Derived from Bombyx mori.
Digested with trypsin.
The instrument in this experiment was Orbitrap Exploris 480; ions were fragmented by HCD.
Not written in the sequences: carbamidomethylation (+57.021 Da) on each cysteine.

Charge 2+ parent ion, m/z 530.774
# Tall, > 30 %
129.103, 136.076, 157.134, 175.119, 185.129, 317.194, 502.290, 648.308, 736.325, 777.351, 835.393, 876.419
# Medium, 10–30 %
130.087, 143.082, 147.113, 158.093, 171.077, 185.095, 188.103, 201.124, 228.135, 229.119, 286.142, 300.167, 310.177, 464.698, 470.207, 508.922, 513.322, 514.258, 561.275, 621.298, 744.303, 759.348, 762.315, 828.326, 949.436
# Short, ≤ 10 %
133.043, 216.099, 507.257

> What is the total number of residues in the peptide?
Number of residues: 11.

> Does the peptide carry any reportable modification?
No modification to report.

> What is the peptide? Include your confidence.
#1 ALVESSNGGAR - very high, 99%

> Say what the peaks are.
- 777.351: y(8)
- 175.119: y(1)
- 648.308: y(7)
- 157.134: a(2)
- 185.129: b(2)
- 876.419: y(9)
- 201.124: VE-CO internal
- 561.275: y(6)
- 759.348: y(8)-H2O
- 229.119: VE internal
- 158.093: y(1)-NH3

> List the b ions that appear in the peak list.
b2.

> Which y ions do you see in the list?
y1, y6, y7, y8 and y9.